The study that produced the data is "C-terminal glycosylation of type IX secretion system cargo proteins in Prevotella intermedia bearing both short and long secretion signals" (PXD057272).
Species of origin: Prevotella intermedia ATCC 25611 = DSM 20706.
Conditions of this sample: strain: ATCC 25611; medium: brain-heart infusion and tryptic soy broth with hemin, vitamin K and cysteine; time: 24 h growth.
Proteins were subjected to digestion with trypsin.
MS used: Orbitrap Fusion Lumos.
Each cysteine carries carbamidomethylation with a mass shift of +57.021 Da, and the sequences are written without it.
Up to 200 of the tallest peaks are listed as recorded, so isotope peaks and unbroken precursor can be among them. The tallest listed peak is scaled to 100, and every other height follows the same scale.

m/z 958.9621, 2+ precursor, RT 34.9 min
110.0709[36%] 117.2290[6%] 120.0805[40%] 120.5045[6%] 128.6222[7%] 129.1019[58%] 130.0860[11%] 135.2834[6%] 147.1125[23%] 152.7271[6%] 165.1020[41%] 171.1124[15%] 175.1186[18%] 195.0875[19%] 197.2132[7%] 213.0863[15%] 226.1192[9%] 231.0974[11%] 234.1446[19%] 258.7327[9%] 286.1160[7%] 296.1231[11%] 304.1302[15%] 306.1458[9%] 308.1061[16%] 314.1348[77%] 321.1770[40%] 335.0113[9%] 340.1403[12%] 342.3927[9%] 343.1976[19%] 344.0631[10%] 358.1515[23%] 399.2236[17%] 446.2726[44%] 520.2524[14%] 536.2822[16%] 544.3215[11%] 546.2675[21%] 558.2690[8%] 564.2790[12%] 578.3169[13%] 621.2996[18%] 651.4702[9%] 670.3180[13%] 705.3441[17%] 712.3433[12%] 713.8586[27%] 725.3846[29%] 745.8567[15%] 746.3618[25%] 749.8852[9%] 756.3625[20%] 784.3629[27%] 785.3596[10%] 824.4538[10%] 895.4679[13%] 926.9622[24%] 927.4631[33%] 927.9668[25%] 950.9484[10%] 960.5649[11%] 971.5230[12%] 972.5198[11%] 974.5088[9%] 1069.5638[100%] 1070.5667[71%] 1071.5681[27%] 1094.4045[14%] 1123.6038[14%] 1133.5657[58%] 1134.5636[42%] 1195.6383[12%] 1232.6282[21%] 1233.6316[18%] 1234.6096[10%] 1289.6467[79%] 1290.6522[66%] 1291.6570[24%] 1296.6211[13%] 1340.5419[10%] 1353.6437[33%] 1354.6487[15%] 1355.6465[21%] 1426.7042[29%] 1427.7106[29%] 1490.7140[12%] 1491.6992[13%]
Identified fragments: 175.1186 (y1 +R); 446.2726 (y4 +LAS); 1133.5657 (y10); 1296.6211 (y11 +Y); 1353.6437 (y12 +G); 1490.7140 (y13 +H); 745.8567 (y13²⁺); 314.1348 (b3 +TPD); 564.2790 (b5 +IH); 621.2996 (b6 +G); 784.3629 (b7 +Y); 1069.5638 (y10-CH4SO); 1232.6282 (y11-CH4SO); 1289.6467 (y12-CH4SO); 1426.7042 (y13-CH4SO); 713.8586 (y13-CH4SO²⁺); 296.1231 (b3-H2O); 546.2675 (b5-H2O); 171.1124 (a2); 536.2822 (a5); 756.3625 (a7); 926.9622 (p-CH4SO²⁺); 358.1515 (int(HGY)); 520.2524 (int(PDIHG)); 110.0709 (immonium H); 746.3618 (y13²⁺+i); 785.3596 (b7+i); 927.4631 (p-CH4SO²⁺+i); 927.9668 (p-CH4SO²⁺+2i); 1070.5667 (y10-CH4SO+i); 1071.5681 (y10-CH4SO+2i); 1134.5636 (y10+i); 1233.6316 (y11-CH4SO+i); 1290.6522 (y12-CH4SO+i); 1291.6570 (y12-CH4SO+2i); 1354.6487 (y12+i); 1355.6465 (y12+2i); 1427.7106 (y13-CH4SO+i)
Peptide call: TPDIHGYPLNM[Oxidation]TDLASR
ID confidence: probable, 90%
Runners-up: none
PTMs: oxidation on M11; Chemical formula: C82H129N23O28S; Monoisotopic mass: 1915.9098 Da; Intensity explained: 62%; Backbone bonds with an ion: 7 of 16; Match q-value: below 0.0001; Residues whose order the peaks leave open: T1-D3, P8-D13, L14-S16
Likely co-fragmented peptide: FCSADNNHFVFTGVSSK/2 at m/z 958.93, with 147.1125 (y1); 234.1446 (y2); 308.1061 (b2); 321.1770 (y3); 578.3169 (y6); 725.3846 (y7); 824.4538 (y8); 971.5230 (y9)